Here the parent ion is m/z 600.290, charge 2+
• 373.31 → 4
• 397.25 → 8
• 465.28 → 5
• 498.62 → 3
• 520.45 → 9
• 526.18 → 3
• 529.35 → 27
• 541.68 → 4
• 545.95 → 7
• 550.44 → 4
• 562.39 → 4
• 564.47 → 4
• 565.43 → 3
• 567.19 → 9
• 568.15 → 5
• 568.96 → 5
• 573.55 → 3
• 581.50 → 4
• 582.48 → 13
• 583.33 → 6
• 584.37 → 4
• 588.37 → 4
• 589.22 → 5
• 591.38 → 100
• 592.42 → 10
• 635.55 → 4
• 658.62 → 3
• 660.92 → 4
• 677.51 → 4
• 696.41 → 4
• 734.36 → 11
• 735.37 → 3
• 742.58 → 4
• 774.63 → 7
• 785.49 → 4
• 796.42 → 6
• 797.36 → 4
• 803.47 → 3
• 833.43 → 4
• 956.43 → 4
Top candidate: AATC[+57.0215]TQGLSYK
Probability: 0.99
Formula: C50H82N14O18S
Calculated monoisotopic mass: 1198.5652 Da
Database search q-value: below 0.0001
Order not shown by the fragments: T5-Q6, G7-L8, S9-K11
Fragment ions: 397.25 = y3 +SYK, 567.19 = y5 +GL, 796.42 = y7 +TQ, 956.43 = y8 +C[+57.0215], 529.35 = y9++ +T, 803.47 = b8, 520.45 = y9-H2O++, 785.49 = b8-H2O, 591.38 = p-H2O++, 568.15 = y5 isotope, 797.36 = y7 isotope

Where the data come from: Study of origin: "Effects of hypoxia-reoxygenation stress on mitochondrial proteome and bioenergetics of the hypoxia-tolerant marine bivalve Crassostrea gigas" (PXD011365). Source species: Magallana gigas. Sample conditions: material: gill mitochondria; extract: phosphoprotein-enriched mitochondrial proteins. Protein digestion was performed with trypsin. Fragment tolerance: 0.5 m/z.